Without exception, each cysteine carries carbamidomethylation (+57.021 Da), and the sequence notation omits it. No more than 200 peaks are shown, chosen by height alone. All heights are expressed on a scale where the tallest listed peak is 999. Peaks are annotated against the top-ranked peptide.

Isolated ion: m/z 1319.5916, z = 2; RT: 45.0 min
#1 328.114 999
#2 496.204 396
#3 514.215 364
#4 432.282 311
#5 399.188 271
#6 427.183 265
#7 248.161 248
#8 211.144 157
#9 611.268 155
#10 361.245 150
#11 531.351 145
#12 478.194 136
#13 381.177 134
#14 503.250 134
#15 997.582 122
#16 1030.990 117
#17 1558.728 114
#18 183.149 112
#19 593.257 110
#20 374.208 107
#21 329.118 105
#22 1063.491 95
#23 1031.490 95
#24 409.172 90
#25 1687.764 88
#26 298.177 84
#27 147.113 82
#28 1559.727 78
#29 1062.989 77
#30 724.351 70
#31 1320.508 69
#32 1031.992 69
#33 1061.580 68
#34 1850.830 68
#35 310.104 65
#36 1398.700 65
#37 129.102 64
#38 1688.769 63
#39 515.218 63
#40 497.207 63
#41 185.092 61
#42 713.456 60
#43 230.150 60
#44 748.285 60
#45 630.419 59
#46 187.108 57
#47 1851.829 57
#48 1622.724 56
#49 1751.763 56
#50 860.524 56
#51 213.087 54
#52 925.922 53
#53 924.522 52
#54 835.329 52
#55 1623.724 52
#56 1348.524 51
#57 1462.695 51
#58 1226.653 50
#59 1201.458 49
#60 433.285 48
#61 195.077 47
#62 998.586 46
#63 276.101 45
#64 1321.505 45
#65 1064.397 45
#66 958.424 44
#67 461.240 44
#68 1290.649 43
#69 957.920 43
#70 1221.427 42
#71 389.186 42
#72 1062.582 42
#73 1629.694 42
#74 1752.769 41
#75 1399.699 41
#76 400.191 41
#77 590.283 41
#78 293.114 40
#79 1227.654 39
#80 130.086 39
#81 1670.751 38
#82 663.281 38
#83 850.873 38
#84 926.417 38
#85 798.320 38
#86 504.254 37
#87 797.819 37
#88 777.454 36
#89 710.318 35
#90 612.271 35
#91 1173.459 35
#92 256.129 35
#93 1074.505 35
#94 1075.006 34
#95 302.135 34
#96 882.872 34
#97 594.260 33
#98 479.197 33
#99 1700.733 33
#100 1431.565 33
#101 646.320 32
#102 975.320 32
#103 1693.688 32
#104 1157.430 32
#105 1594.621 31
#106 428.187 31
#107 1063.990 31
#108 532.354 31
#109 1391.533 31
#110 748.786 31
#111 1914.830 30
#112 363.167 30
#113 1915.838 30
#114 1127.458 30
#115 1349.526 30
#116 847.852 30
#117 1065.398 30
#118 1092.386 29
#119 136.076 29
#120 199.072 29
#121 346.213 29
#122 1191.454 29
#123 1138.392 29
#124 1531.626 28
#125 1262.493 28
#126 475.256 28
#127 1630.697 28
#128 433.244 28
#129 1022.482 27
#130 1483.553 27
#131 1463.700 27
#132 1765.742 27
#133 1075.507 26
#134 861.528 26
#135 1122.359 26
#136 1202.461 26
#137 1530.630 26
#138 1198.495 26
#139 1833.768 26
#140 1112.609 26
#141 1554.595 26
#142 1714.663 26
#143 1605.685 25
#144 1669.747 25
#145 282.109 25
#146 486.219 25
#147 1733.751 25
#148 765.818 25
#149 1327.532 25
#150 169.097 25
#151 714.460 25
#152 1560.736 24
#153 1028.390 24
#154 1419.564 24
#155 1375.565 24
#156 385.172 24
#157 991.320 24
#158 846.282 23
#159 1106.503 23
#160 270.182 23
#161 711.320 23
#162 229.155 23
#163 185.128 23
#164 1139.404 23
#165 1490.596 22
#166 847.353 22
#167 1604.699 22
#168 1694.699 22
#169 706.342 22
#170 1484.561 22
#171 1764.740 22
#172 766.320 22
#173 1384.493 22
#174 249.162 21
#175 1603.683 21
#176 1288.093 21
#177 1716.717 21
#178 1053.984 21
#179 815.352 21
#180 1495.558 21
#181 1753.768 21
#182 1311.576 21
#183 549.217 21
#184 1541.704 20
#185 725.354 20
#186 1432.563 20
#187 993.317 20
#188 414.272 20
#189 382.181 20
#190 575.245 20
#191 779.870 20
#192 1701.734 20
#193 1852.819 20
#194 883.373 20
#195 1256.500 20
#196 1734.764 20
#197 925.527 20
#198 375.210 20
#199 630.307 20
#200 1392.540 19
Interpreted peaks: 147.113 (y1 +K) | 248.161 (y2 +T) | 361.245 (y3 +L) | 432.282 (y4 +A) | 531.351 (y5 +V) | 630.419 (y6 +V) | 777.454 (y7 +M(+15.99)) | 924.522 (y8 +F) | 1061.580 (y9 +H) | 1290.649 (y11 +ND) | 1462.695 (y13 +GD) | 1622.724 (y14 +C) | 1751.763 (y15 +E) | 1914.830 (y16 +Y) | 957.920 (y16^2) | 1062.989 (y18^2 +PL) | 1106.503 (y19^2 +S) | 213.087 (b2 +(+26.02)-EG) | 328.114 (b3 +D) | 427.183 (b4 +V) | 514.215 (b5 +S) | 611.268 (b6 +P) | 724.351 (b7 +L) | 1348.524 (b12) | 1714.663 (b15 +NDH) | 129.102 (y1-H2O) | 130.086 (y1-NH3) | 230.150 (y2-H2O) | 414.272 (y4-H2O) | 713.456 (y7-CH4SO) | 860.524 (y8-CH4SO) | 997.582 (y9-CH4SO) | 1112.609 (y10-CH4SO) | 1226.653 (y11-CH4SO) | 1398.700 (y13-CH4SO) | 1558.728 (y14-CH4SO) | 1687.764 (y15-CH4SO) | 1733.751 (y15-H2O) | 1850.830 (y16-CH4SO) | 925.922 (y16-CH4SO^2) | 1030.990 (y18-CH4SO^2) | 1053.984 (y18-H2O^2) | 1074.505 (y19-CH4SO^2) | 195.077 (b2-H2O) | 310.104 (b3-H2O) | 409.172 (b4-H2O) | 496.204 (b5-H2O) | 593.257 (b6-H2O) | 706.342 (b7-H2O) | 185.092 (a2) | 399.188 (a4) | 486.219 (a5) | 169.097 (internal-VS-H2O) | 183.149 (internal-PL-CO) | 185.128 (internal-AL) | 187.108 (internal-VS) | 211.144 (internal-PL) | 270.182 (internal-VVA) | 293.114 (internal-YE) | 298.177 (internal-SPL) | 302.135 (internal-DVS) | 374.208 (internal-PLY) | 461.240 (internal-SPLY) | 503.250 (internal-PLYE) | 663.281 (internal-PLYEC) | 136.076 (imm(Y)) | 249.162 (y2+i) | 329.118 (b3+i) | 375.210 (internal-PLY+i) | 400.191 (a4+i) | 428.187 (b4+i) | 433.285 (y4+i) | 497.207 (b5-H2O+i) | 504.254 (internal-PLYE+i) | 515.218 (b5+i) | 532.354 (y5+i) | 594.260 (b6-H2O+i) | 612.271 (b6+i) | 714.460 (y7-CH4SO+i) | 725.354 (b7+i) | 861.528 (y8-CH4SO+i) | 925.527 (y8+i) | 926.417 (y16-CH4SO^2+i) | 958.424 (y16^2+i) | 998.586 (y9-CH4SO+i) | 1031.490 (y18-CH4SO^2+i) | 1031.992 (y18-CH4SO^2+2i) | 1062.582 (y9+i) | 1063.491 (y18^2+i) | 1063.990 (y18^2+2i) | 1075.006 (y19-CH4SO^2+i) | 1075.507 (y19-CH4SO^2+2i) | 1227.654 (y11-CH4SO+i) | 1349.526 (b12+i) | 1399.699 (y13-CH4SO+i) | 1463.700 (y13+i) | 1559.727 (y14-CH4SO+i) | 1560.736 (y14-CH4SO+2i) | 1623.724 (y14+i) | 1688.769 (y15-CH4SO+i) | 1734.764 (y15-H2O+i) | 1752.769 (y15+i) | 1753.768 (y15+2i) | 1851.829 (y16-CH4SO+i) | 1852.819 (y16-CH4SO+2i) | 1915.838 (y16+i)
Peptide call: (+26.02)-EGDVSPLYECGDNDHFM(+15.99)VVALTK [90%]
Monoisotopic mass: 2637.1727 Da; Intensity explained: 74%; Cleavages seen: 19 of 22; Stretches of unproven order: E1-G2, G11-D12, N13-D14

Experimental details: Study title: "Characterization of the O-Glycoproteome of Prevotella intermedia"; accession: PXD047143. The specimen is from Prevotella intermedia ATCC 25611 = DSM 20706. Conditions of this sample: strain: ATCC 25611. The sample was digested using trypsin. Run on Orbitrap Fusion Lumos.